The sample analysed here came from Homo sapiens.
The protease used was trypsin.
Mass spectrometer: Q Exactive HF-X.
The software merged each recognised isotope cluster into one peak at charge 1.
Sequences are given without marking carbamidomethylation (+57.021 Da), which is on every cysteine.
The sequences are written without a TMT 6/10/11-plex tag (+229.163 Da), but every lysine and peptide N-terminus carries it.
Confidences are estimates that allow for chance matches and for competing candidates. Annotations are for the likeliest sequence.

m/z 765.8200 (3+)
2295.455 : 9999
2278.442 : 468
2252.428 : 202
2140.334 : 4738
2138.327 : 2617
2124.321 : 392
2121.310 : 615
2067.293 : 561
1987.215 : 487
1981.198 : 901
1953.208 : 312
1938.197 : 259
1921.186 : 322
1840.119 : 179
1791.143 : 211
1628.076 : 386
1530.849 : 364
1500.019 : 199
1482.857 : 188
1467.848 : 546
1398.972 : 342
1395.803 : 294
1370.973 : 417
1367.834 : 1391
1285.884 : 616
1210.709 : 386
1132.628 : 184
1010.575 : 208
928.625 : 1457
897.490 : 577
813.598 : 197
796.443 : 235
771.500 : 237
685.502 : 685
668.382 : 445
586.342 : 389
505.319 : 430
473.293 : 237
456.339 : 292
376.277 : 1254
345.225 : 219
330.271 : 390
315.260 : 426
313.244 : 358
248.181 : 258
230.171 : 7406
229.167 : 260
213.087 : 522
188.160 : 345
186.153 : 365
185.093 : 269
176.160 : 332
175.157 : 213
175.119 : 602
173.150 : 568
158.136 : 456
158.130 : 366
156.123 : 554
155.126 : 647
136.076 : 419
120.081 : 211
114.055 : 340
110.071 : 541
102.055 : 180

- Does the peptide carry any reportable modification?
  No, none to report.

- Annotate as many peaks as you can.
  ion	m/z
imm. E	102.055
imm. Y	136.076
tag ion	230.171
a1	315.260
y1	376.277
b2	456.339
y2	505.319
y3	668.382
y4	796.443
b3	813.598
y5	897.490
b4	928.625
y6	1010.575
b5	1285.884
y7	1367.834
a6	1370.973
b6	1398.972
y8	1482.857
b7	1500.019
b8	1628.076
b9	1791.143
y9	1840.119
y10	1953.208
parent	2295.455

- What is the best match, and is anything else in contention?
  #1 LLKDKITQYEK	0.99

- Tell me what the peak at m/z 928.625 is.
  m/z 928.625: b4, the first 4 residues (LLKD), charge 1+.

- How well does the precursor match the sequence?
  Calculated m/z 765.8201 implies an error of -0.1 ppm.